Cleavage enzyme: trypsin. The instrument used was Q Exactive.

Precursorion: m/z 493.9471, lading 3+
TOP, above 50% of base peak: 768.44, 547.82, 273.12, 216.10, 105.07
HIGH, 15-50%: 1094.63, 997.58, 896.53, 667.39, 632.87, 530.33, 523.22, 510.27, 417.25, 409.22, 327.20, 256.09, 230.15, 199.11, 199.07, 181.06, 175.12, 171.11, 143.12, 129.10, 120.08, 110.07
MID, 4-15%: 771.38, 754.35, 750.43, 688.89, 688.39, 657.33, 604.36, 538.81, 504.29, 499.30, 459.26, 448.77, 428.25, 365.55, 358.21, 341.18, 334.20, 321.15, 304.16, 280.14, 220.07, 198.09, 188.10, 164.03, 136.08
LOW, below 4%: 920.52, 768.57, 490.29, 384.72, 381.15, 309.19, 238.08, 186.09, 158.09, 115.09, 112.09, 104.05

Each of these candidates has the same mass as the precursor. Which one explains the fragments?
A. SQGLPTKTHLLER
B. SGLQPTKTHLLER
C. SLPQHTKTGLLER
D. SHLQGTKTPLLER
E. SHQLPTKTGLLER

A - SQGLPTKTHLLER. How many b and y ions does each candidate match? 18 for A, 14 for B, 5 for C, 4 for D and 5 for E.

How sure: very high
Peak identities:
110.07 → immonium H
112.09 → immonium R-NH3
143.12 → internal GL-CO
158.09 → y1-NH3
171.11 → internal GL
175.12 → y1
186.09 → internal QG
188.10 → a2
198.09 → b2-H2O
199.07 → b2-NH3
199.11 → internal PT
216.10 → b2
230.15 → internal TK
256.09 → b3-NH3
273.12 → b3
304.16 → y2
309.19 → internal PTK-H2O
327.20 → internal PTK
334.20 → y5²⁺
384.72 → y6²⁺
417.25 → y3
428.25 → internal PTKT
448.77 → y7²⁺
490.29 → y8-H2O²⁺
499.30 → y8²⁺
530.33 → y4
538.81 → y9-H2O²⁺
547.82 → y9²⁺
604.36 → y10²⁺
632.87 → y11²⁺
667.39 → y5
688.39 → y12-NH3²⁺
688.89 → y12-NH3²⁺ 13C
750.43 → y6-H2O
768.44 → y6
896.53 → y7
997.58 → y8
1094.63 → y9
Apparently also in the isolation window: AAHENPSNFTAYR, charge 3, m/z 493.23; its peaks: b3 280.14, y3 409.22, y4 510.27, b5 523.22, y5 657.33, y6 771.38